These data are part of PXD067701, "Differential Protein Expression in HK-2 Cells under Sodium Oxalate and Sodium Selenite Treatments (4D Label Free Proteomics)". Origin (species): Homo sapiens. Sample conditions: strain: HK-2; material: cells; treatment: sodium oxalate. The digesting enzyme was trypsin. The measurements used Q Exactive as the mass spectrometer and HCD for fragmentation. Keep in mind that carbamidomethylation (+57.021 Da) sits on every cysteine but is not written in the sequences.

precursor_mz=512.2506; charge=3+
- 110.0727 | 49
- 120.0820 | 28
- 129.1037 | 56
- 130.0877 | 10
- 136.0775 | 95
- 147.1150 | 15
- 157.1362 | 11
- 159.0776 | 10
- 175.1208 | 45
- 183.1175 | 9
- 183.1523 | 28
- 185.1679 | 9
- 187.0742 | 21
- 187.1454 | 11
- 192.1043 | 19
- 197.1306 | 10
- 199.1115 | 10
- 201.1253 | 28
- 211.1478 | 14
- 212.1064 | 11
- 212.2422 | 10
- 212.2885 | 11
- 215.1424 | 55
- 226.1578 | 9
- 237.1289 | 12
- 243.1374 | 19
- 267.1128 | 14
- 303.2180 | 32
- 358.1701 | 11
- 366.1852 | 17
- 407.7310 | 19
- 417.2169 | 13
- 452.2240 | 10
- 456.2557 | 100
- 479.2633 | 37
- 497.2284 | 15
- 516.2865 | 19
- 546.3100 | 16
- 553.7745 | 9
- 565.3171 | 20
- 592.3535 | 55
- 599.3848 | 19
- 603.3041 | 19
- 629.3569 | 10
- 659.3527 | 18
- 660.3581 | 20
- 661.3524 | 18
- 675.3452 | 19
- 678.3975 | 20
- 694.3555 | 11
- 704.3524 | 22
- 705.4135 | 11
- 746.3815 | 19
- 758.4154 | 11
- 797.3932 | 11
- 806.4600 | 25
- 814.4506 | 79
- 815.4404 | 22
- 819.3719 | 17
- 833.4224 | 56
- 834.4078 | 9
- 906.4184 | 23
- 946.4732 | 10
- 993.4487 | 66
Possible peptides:
- LEDALSSDTSGHFR: 0.99
Chemical formula: C64H99N19O25
Precursor error: +15.6 ppm
Explained intensity: 25%
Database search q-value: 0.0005
Source protein: Annexin A6 (ANXA6, P08133)
Position in protein: 485-498
Protein's organism: Homo sapiens
Cleavage: one end was not made by the enzyme
Peaks accounted for: Imm-H 110.0727 | Imm-F 120.0820 | y1 175.1208 | a2 215.1424 | b2 243.1374 | b3 358.1701 | y9 2+ 497.2284 | y10 2+ 553.7745 | y5 603.3041 | y6 704.3524 | y7 819.3719 | y8 906.4184 | y9 993.4487